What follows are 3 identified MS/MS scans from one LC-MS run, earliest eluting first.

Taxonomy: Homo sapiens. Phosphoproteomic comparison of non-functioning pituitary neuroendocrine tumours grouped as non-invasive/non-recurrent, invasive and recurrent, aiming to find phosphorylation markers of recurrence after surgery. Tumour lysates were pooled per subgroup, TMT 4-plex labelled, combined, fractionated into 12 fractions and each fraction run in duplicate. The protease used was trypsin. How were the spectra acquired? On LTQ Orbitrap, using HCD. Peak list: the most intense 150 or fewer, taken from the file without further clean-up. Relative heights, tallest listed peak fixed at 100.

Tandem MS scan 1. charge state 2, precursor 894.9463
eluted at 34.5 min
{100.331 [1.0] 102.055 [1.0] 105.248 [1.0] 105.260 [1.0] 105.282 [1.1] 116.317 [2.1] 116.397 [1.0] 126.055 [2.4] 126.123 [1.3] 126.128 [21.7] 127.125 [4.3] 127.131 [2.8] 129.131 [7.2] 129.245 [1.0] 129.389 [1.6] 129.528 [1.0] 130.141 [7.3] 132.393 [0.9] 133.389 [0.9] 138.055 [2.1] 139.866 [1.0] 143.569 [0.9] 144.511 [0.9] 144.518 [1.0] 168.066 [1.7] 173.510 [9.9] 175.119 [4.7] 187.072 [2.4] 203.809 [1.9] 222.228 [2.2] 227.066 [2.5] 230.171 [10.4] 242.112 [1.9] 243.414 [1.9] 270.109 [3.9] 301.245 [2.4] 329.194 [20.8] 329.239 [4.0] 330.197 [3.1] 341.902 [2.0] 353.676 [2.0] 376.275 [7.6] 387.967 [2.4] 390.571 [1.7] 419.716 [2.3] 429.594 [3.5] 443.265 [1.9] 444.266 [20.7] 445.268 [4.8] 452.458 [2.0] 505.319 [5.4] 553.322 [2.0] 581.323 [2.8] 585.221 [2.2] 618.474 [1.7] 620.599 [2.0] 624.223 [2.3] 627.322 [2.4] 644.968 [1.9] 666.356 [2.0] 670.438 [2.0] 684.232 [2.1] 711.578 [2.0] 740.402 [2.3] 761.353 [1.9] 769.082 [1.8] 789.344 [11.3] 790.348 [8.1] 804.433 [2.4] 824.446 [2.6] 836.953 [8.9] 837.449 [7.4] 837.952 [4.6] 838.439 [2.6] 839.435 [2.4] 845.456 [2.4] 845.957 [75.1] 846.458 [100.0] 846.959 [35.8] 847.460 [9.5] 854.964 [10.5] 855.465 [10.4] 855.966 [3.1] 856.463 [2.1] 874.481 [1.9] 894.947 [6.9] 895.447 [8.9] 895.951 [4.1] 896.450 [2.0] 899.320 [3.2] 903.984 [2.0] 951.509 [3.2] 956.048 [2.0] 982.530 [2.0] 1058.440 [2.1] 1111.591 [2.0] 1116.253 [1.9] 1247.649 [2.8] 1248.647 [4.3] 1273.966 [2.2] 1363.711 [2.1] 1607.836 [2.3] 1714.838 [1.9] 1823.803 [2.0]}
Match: (tmt)-VDHGAEIITQS(ph)PGR
Certainty: 0.90
Competing matches: (tmt)-VDHGAEIIT(ph)QSPGR (0.10)
The fragments leave the site open.
Modified residues: a TMT 6/10/11-plex tag on the N-terminus and phosphorylation on S11
Formula: C70[13C]4H123N21[15N]O27P
Explained intensity: 64%
Peak identities (top candidate): 175.119 -> y1, 329.194 -> y3, 329.239 -> b1, 444.266 -> b2, 581.323 -> b3, 951.509 -> b7, 627.322 -> y6-H3PO4, 740.402 -> y7-H3PO4, 982.530 -> y9-H3PO4, 1247.649 -> y12-H3PO4, 301.245 -> a1, 845.957 -> p-H3PO4^2+, 894.947 -> p^2+, 102.055 -> imm(E), 230.171 -> whole tag, 126.123 -> reporter ion, 126.128 -> reporter ion, 127.125 -> reporter ion, 127.131 -> reporter ion, 129.131 -> reporter ion, 130.141 -> reporter ion, 330.197 -> y3 iso1, 445.268 -> b2 iso1, 846.458 -> p-H3PO4^2+ iso1, 846.959 -> p-H3PO4^2+ iso2, 847.460 -> p-H3PO4^2+ iso3, 895.447 -> p^2+ iso1, 895.951 -> p^2+ iso2, 896.450 -> p^2+ iso3, 1248.647 -> y12-H3PO4 iso1

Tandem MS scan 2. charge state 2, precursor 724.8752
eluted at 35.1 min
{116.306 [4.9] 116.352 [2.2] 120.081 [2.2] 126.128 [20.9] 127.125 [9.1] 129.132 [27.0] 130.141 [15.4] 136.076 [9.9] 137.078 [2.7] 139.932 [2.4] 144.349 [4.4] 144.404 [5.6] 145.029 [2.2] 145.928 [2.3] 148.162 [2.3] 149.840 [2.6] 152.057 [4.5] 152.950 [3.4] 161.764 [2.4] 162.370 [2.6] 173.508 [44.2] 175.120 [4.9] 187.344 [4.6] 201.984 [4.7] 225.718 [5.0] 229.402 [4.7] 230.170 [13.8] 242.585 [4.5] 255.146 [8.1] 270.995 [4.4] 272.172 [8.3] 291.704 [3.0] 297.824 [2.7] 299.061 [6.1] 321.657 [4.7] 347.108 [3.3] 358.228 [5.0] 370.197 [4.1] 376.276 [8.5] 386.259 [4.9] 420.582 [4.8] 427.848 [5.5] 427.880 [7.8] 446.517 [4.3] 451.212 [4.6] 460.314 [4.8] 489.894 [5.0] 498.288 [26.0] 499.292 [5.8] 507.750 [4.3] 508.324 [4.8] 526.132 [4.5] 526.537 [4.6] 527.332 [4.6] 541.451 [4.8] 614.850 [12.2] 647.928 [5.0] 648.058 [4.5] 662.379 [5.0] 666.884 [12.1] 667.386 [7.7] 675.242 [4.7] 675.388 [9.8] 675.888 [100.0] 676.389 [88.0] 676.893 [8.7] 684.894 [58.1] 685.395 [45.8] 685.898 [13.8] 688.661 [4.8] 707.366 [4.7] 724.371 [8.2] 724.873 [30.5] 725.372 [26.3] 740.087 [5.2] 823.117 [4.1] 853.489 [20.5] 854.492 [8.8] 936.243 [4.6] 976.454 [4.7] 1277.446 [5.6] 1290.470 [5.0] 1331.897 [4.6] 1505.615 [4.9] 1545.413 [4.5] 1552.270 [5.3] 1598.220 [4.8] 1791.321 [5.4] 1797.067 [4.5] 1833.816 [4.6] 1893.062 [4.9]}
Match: (tmt)-GAAS(ph)PTQAALPR
Certainty: 0.90
Modified residues: a TMT 6/10/11-plex tag on the N-terminus and phosphorylation on S4
Formula: C56[13C]4H103N17[15N]O21P
Explained intensity: 47%
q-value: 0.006
Peak identities: 175.120 -> y1, 272.172 -> y2, 527.332 -> y5, 853.489 -> y8, 358.228 -> b2, 255.146 -> y2-NH3, 498.288 -> b4-H3PO4, 675.888 -> p-H3PO4^2+, 724.873 -> p^2+, 230.170 -> whole tag, 126.128 -> reporter ion, 127.125 -> reporter ion, 129.132 -> reporter ion, 130.141 -> reporter ion, 499.292 -> b4-H3PO4 iso1, 676.389 -> p-H3PO4^2+ iso1, 676.893 -> p-H3PO4^2+ iso2, 725.372 -> p^2+ iso1, 854.492 -> y8 iso1

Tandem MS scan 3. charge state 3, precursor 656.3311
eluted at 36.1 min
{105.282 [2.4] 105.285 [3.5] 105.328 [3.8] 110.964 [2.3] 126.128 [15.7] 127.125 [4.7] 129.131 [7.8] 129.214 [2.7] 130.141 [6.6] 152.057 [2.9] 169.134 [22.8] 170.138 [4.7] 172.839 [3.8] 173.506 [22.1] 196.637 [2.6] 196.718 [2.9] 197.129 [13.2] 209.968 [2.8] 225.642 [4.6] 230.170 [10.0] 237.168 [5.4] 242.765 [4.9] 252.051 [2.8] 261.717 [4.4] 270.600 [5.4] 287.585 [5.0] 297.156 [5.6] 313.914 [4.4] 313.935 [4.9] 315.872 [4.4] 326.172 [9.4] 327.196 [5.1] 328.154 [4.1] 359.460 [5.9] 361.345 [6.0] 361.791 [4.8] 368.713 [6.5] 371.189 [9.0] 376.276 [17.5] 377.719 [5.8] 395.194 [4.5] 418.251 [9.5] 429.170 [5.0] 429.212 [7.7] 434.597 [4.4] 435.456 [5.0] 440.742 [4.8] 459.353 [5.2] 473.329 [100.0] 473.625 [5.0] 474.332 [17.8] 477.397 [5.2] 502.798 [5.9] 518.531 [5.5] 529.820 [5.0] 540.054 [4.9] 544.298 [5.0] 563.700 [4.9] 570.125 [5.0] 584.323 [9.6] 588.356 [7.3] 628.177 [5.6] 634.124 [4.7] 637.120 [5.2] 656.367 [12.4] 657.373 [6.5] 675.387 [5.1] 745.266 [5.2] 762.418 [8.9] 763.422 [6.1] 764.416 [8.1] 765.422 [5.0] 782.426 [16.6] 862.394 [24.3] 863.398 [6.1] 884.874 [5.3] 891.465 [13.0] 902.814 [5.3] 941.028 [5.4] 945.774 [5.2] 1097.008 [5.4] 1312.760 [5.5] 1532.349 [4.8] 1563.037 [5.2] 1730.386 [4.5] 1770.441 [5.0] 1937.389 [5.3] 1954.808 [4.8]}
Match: (tmt)-STPS(ph)PTPVESSDPK(tmt)
Certainty: 0.95
Modified residues: a TMT 6/10/11-plex tag on the N-terminus, phosphorylation on S4 and a TMT 6/10/11-plex tag on K14
Formula: C76[13C]8H138N17[15N]2O32P
Explained intensity: 46%
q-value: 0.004
Peak identities: 376.276 -> y1, 473.329 -> y2, 237.168 -> y2^2+, 588.356 -> y3, 675.387 -> y4, 762.418 -> y5, 891.465 -> y6, 544.298 -> y8^2+, 418.251 -> b2, 657.373 -> y4-H2O, 584.323 -> b4-H3PO4, 782.426 -> b6-H3PO4, 862.394 -> b6-H2O, 326.172 -> internal PVE, 230.170 -> whole tag, 126.128 -> reporter ion, 127.125 -> reporter ion, 129.131 -> reporter ion, 130.141 -> reporter ion, 474.332 -> y2 iso1, 763.422 -> y5 iso1, 863.398 -> b6-H2O iso1